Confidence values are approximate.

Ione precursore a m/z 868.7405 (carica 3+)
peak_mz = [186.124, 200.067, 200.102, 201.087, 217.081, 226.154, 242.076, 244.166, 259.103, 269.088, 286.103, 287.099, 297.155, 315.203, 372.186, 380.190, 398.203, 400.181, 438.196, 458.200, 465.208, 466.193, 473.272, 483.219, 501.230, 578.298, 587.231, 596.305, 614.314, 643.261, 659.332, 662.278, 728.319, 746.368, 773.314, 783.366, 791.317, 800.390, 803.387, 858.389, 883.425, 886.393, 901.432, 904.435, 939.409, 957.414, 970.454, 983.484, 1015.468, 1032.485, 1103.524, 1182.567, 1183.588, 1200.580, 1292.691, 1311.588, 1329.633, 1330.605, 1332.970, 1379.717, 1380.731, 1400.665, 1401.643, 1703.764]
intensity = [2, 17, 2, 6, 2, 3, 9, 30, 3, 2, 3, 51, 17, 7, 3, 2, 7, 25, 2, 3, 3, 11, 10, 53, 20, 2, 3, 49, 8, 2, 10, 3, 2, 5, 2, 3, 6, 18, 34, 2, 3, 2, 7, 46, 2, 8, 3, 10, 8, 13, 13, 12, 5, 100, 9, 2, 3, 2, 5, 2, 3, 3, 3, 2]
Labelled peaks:
244.166 y2 +PK
315.203 y3 +A
473.272 y5 +SA
659.332 y7 +GE
746.368 y8 +S
803.387 y9 +G
904.435 y10 +T
1032.485 y11 +Q
1103.524 y12 +A
1200.580 y13 +P
1329.633 y14 +E
1400.665 y15 +A
1703.764 y18 +SSE
287.099 b2 +(cam)-DN
400.181 b3 +L
501.230 b4 +T
614.314 b5 +L
800.390 b6 +W
901.432 b7 +T
226.154 y2-H2O
1015.468 y11-NH3
1182.567 y13-H2O
269.088 b2-H2O
483.219 b4-H2O
596.305 b5-H2O
783.366 b6-NH3
883.425 b7-H2O
970.454 b8-H2O
259.103 a2
372.186 a3
200.102 internal AQ
201.087 internal EA
217.081 internal SE
297.155 internal PAQ
398.203 internal PAQT
Candidate: (cam)-DNLTLWTSSEAEPAQTGSGESAAPK [more likely than not, 70%]
Measured neutral mass: 2603.200 Da

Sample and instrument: The sample was sourced from Verticillium dahliae JR2. Recorded for this sample: strain: JR2; material: mycelium; medium: potato dextrose medium; time: 72 h growth; extract: GFP-Trap affinity pull-down. Cleaved with trypsin. Acquisition instrument: Q Exactive HF. The peak lists were processed by MaxQuant, which moves fragments of known charge to their 1+ m/z.